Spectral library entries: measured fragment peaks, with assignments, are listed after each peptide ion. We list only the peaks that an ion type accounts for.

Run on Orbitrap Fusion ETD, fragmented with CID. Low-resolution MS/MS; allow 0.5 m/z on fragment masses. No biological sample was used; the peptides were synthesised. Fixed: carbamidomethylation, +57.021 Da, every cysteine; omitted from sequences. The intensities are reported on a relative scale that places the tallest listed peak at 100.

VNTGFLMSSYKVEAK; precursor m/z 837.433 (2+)
615.3 13 b6-NH3
680.4 19 y12²⁺
730.7 72 y13²⁺
737.3 18 y6
746.4 14 b7-NH3
824.4 15 y7
828.2 100 parent-H2O²⁺
911.4 59 y8
912.4 12 y8 13C
1042.4 53 y9
1043.4 13 y9 13C
1155.5 46 y10
1156.5 21 y10 13C
1327.6 14 b12
1456.6 27 b13
ID confidence: almost certain, 99%

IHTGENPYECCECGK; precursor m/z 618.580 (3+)
204.0 6 y2
364.1 15 y3
375.1 21 b7²⁺
407.2 23 y6²⁺
456.8 44 b8²⁺
462.6 5 y7-H2O²⁺
471.7 14 y7²⁺
493.1 14 y4
512.2 5 b9-H2O²⁺
521.2 67 b9²⁺
601.6 58 y9²⁺ or b10²⁺
652.3 54 b6
681.3 18 b11²⁺
745.8 21 b12²⁺
813.2 87 y6
814.2 17 y6 13C
825.9 35 b13²⁺
854.4 19 b14²⁺
912.3 15 b8
924.2 14 y7-H2O
942.2 100 y7
943.2 27 y7 13C
1041.4 10 b9
ID confidence: almost certain, 99%